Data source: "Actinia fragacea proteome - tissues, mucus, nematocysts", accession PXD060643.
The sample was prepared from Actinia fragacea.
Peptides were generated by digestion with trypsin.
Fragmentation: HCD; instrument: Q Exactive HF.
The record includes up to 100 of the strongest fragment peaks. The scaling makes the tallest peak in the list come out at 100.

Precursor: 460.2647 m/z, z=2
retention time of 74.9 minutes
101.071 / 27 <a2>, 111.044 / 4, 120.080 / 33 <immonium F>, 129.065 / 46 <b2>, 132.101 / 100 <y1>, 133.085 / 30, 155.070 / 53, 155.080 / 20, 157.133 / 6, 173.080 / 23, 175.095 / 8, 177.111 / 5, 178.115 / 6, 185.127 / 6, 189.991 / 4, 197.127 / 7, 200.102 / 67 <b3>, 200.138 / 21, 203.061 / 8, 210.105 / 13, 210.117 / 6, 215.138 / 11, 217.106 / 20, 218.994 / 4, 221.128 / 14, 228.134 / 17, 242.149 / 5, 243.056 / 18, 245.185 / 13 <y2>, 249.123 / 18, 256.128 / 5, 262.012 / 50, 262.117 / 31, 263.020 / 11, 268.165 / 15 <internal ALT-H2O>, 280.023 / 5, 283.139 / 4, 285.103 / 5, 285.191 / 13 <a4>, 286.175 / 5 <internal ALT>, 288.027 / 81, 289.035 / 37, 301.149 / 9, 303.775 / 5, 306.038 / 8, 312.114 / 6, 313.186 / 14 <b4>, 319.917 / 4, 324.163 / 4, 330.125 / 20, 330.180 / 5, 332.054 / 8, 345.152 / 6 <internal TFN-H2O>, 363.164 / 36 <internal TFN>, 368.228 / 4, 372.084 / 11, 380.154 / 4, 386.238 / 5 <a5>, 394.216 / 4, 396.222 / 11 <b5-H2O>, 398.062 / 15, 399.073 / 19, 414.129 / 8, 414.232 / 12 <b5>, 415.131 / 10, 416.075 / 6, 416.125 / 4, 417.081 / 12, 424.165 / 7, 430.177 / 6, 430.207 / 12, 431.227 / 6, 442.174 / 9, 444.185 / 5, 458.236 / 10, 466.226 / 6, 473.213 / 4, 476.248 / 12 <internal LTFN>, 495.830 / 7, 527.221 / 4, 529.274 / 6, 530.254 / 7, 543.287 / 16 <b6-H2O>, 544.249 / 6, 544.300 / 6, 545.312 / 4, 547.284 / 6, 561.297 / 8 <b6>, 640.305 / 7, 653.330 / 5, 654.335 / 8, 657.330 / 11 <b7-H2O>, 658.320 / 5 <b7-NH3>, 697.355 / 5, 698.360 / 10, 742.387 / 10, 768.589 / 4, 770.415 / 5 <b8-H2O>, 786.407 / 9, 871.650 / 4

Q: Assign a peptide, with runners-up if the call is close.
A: GAALTFNIL
Posterior probability: 0.99
Also possible: none found

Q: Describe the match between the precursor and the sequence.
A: The m/z should be 460.2660 in theory, so the error is -2.8 ppm.